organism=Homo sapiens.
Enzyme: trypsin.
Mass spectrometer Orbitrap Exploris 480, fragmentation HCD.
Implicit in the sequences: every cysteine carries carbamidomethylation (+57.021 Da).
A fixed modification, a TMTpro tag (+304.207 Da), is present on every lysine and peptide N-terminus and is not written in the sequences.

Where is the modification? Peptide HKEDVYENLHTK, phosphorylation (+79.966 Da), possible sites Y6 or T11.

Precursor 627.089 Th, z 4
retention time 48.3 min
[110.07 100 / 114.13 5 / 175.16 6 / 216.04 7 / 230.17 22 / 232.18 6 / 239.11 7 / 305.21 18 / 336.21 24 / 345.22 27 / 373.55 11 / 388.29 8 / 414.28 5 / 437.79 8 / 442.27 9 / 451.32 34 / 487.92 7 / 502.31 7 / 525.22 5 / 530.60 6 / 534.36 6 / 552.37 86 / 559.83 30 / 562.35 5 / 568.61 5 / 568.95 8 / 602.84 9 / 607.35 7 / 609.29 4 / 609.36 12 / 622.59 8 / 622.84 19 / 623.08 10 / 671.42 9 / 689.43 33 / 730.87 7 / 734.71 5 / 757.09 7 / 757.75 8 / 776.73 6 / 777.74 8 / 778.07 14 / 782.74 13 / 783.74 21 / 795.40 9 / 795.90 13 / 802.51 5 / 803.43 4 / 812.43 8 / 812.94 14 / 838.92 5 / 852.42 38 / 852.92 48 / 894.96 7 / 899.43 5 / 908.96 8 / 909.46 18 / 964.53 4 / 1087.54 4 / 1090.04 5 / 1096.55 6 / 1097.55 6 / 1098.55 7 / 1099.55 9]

It is on Y6, making the peptide HKEDVY(ph)ENLHTK. y2 at 552.37, y3 at 689.43 and b8²⁺ at 852.42 can be explained by Y6 but not by T11.

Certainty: very strong, 99%
Peak labels:
| m/z | ion |
|---|---|
| 110.07 | H immonium |
| 216.04 | Y(ph) immonium |
| 239.11 | int. HT |
| 305.21 | tag ion |
| 336.21 | y3-H2O²⁺ |
| 345.22 | y3²⁺ |
| 373.55 | b4³⁺ |
| 414.28 | a1 |
| 437.79 | b2²⁺ |
| 442.27 | b1 |
| 451.32 | y1 |
| 502.31 | b3²⁺ |
| 530.60 | b7³⁺ |
| 534.36 | y2-H2O |
| 552.37 | y2 |
| 559.83 | b4²⁺ |
| 562.35 | int. KE |
| 568.61 | b8³⁺ |
| 568.95 | b8³⁺ 13C |
| 609.36 | b5²⁺ |
| 622.59 | prec-H2O⁴⁺ |
| 622.84 | prec-NH3⁴⁺ |
| 623.08 | prec-NH3⁴⁺ 13C |
| 671.42 | y3-H2O |
| 689.43 | y3 |
| 730.87 | b6²⁺ |
| 795.40 | b7²⁺ |
| 795.90 | b7²⁺ 13C |
| 802.51 | y4 |
| 852.42 | b8²⁺ |
| 852.92 | b8²⁺ 13C |
| 908.96 | b9²⁺ |